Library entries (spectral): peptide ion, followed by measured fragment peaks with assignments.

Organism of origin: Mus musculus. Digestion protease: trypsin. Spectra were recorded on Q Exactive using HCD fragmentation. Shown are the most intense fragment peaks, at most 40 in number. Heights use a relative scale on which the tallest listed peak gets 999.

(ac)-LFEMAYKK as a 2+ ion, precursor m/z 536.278
84.045	76	imm. E-H2O
84.081	317	imm. K-NH3
86.097	999	imm. L/I
87.044	299	?
89.060	65	?
102.055	79	imm. E
104.107	212	?
110.071	91	?
120.080	506	imm. F
128.107	939	a1
129.102	606	y1-H2O
130.086	128	y1-NH3
133.085	72	?
136.075	321	imm. Y
147.112	181	y1
175.119	109	?
215.138	97	?
229.169	255	?
233.164	114	?
249.122	95	int(FE-CO)
257.164	416	?
261.159	69	?
275.174	294	a2
275.207	145	y2
277.117	109	int(FE)
285.159	131	b2-H2O
292.164	167	int(YK)
294.180	97	?
299.206	69	?
302.870	96	?
303.169	90	b2
332.126	91	int(EMA)
432.212	76	b3
438.270	87	y3
509.306	105	y4
600.351	66	?
640.348	156	y5
687.089	65	?
769.388	285	y6
916.460	202	y7
Probability correct: 0.90